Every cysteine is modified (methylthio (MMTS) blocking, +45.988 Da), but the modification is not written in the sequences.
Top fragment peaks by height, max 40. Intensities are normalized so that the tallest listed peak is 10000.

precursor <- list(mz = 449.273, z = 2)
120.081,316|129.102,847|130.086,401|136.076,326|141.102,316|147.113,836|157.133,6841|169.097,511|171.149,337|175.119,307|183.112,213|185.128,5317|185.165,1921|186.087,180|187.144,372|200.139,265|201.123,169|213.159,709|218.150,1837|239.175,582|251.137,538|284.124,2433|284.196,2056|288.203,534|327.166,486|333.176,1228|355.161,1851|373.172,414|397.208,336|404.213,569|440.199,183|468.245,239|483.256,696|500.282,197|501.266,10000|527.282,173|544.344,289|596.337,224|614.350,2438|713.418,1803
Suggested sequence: ALVIPADAK
Probability: 0.99
Runners-up: none found
Monoisotopic mass: 896.5331 Da
Explained intensity: 90%
Taxon: Marchantia polymorpha
Observed mass: 896.531 Da
Order not fixed by the main ion series: A1-L2
Ion assignments: 129.102 -> y1-H2O; 130.086 -> y1-NH3; 141.102 -> int(PA-CO); 147.113 -> y1; 157.133 -> a2; 169.097 -> int(PA); 185.128 -> b2; 185.165 -> int(LV-CO); 200.139 -> y2-H2O; 201.123 -> y2-NH3; 213.159 -> int(LV); 218.150 -> y2; 251.137 -> y5(2+); 284.124 -> int(PAD); 284.196 -> b3; 333.176 -> y3; 355.161 -> int(PADA); 397.208 -> int(IPAD); 404.213 -> y4; 483.256 -> y5-H2O; 501.266 -> y5; 596.337 -> y6-H2O; 614.350 -> y6; 713.418 -> y7

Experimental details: Origin (species): Marchantia polymorpha. Protease for the digest: trypsin. Note that the data were acquired on Orbitrap Exploris 480 with HCD fragmentation.